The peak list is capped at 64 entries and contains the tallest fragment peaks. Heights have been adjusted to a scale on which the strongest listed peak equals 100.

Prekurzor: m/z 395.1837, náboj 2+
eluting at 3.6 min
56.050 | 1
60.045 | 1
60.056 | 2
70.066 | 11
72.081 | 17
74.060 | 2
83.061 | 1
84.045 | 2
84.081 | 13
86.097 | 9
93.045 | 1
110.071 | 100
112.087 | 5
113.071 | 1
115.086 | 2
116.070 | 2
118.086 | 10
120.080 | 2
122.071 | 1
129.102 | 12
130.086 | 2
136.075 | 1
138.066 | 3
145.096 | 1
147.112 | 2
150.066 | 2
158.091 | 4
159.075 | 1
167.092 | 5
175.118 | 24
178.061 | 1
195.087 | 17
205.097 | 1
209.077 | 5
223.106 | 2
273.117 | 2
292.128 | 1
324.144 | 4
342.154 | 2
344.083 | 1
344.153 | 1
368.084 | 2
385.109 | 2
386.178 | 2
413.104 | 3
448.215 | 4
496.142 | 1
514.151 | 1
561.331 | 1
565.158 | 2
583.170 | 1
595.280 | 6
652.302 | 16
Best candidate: HGFSADR (prob. 98%)
Calculated monoisotopic mass: 788.3566 Da; Precursor error: -4.7 ppm; Matched intensity: 62%; Backbone bonds with an ion: 4 of 6; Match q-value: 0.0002; Protein match: Acyl-[acyl-carrier-protein]--UDP-N-acetylglucosamine O-acyltransferase (lpxA, A0A0K2GG54); Neutral mass: 788.353 Da; Residues whose order the peaks leave open: S4-D6
Fragment assignments:
ion	m/z
immonium H	110.07
y1+	175.12
b2+	195.09
y6+	652.30
y5+	595.28
a2+	167.09
immonium R-NH3	112.09
y1-NH3+	158.09
y4+	448.22
b3-H2O+	324.14
y2-NH3+	273.12
precursor-H2O++	386.18
b3+	342.15
immonium F	120.08
y3-NH3+	344.15
immonium S	60.05
internal GFS	292.13
internal SA	159.08
internal GF	205.10

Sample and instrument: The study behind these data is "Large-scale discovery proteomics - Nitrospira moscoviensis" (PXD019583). This sample is of Nitrospira moscoviensis origin. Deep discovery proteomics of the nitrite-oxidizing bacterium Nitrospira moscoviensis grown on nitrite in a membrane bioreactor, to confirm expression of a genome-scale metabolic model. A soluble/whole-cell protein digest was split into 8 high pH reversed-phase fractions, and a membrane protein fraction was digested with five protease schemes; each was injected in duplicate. Experimental condition: run type: fraction series; strain: M-1; genome: NZ_CP011801.1; material: cells; medium: NOB mineral salts medium with nitrite; setting: membrane bioreactor, steady state; extract: soluble protein fraction, high pH reversed-phase fractionated; fraction: high pH fraction 2. For digestion, trypsin was used. Spectrometer: Q Exactive.